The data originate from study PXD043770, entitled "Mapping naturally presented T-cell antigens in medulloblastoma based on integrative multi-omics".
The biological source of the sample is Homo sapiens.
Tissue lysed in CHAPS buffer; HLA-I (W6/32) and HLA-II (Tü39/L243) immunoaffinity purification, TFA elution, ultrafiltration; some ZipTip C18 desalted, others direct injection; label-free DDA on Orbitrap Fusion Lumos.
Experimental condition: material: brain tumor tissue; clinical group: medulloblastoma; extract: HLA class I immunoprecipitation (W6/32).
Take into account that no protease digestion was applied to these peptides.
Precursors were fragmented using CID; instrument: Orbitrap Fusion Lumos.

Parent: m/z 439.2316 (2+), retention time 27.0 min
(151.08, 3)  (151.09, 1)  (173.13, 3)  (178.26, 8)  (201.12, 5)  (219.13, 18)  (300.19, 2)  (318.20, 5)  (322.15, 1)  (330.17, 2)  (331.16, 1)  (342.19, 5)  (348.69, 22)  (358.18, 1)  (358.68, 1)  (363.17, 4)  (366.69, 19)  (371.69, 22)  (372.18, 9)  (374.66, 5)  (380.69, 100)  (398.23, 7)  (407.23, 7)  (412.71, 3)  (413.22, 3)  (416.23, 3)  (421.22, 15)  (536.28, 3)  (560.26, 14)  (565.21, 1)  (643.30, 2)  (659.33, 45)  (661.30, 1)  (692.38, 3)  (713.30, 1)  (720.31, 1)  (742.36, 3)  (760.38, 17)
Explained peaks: y2-H2O at 201.12, y2 at 219.13, y3-H2O at 300.19, y3 at 318.20, b6^2+ at 330.17, b3 at 342.19, b7-H2O^2+ at 371.69, b7-NH3^2+ at 372.18, b7^2+ at 380.69, b4 at 413.22, y5 at 536.28, b5 at 560.26, b6 at 659.33, y6 at 692.38, b7-H2O at 742.36, b7 at 760.38
Suggested sequence: GQRAM(ox)VTV (secure)
Formula: C35H64N12O12S; Cleavages seen: 6 of 7; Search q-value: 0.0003